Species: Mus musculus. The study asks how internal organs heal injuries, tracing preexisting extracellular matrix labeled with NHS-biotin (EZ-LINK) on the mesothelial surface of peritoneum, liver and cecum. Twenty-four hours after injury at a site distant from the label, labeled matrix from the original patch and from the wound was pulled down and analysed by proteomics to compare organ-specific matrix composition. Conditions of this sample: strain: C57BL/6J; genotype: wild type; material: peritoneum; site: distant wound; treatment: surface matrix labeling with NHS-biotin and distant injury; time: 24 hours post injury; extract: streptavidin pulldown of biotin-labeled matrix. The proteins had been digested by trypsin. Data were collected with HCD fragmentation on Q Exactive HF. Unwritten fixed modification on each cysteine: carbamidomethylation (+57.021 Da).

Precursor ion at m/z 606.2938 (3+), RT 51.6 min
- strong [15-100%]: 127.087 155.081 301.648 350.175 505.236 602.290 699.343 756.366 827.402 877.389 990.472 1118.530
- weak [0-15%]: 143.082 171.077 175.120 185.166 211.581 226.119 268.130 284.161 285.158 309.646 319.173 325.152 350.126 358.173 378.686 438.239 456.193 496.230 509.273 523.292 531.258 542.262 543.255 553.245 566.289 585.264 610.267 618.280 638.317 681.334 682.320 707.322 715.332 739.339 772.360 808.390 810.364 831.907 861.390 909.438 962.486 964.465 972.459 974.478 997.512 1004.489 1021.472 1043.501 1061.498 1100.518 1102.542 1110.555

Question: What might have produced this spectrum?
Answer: GPP(ox)GPMGPP(ox)GLAGPPGESGR 85%

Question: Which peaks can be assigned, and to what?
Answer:
- 602.290: y6
- 350.175: y7++
- 699.343: y7
- 756.366: y8
- 877.389: b10
- 127.087: a2
- 990.472: b11
- 1118.530: b13
- 827.402: y9
- 301.648: y6++
- 155.081: b2
- 505.236: y5
- 553.245: b6
- 610.267: b7
- 284.161: int(P(ox)GL)
- 319.173: y3
- 268.130: b3
- 171.077: int(P(ox)G)
- 509.273: int(PP(ox)GLAG)
- 1110.555: y12
- 1100.518: b13-H2O
- 325.152: b4
- 681.334: y7-H2O
- 972.459: b11-H2O
- 682.320: y7-NH3
- 378.686: y8++
- 997.512: y11
- 831.907: y18++
- 739.339: y8-NH3
- 585.264: y6-NH3
- 707.322: b8
- 226.119: int(AGP)
- 143.082: int(P(ox)G-CO)
- 456.193: int(P(ox)GPMG)
- 1043.501: b12-H2O
- 175.120: y1

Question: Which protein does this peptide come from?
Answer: Collagen alpha-1(I) chain (Col1a1, P11087), residues 984 to 1003.

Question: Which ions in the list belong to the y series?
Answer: y1, y3, y5, y6, y7, y8, y9, y11, y12 and y18.

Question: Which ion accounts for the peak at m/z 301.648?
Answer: It is y6++ at m/z 301.648: the last 6 residues (PGESGR), charge 2+.